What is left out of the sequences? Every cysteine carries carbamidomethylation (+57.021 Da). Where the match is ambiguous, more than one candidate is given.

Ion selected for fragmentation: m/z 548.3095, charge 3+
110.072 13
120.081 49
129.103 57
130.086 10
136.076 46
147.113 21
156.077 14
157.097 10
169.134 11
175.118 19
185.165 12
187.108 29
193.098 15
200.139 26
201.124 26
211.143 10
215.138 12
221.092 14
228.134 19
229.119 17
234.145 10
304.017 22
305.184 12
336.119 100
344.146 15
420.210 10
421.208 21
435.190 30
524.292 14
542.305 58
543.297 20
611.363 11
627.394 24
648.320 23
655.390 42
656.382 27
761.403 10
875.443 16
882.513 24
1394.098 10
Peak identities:
234.145 → y2 +KS
305.184 → y3 +A
420.210 → y4 +D
648.320 → y6 +VE
761.403 → y7 +I
875.443 → y8 +N
542.305 → b5
655.390 → b6 +I
882.513 → b8 +IN
120.081 → b2-NH3(2+)
524.292 → b5-H2O
627.394 → a6
344.146 → int. VED
Peptide call: RVANTIINIVEDAKS
Certainty: 99%
Not ruled out: none
Modifications: none
Formula: C70H123N21O24
Calculated mass: 1641.9050 Da
Precursor error: +1.0 ppm
Share of listed intensity explained: 33%
Backbone bonds with an ion: 8 of 14
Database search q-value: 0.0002
Measured neutral mass: 1641.907 Da
Order taken from the database: R1-T5, V10-E11, K14-S15

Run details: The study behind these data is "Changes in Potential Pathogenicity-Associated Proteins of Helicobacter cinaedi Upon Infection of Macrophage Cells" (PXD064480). The biological source of the sample is Helicobacter cinaedi CCUG 18818 = ATCC BAA-847. Proteolysis was carried out with trypsin. Acquisition was done on Q Exactive HF.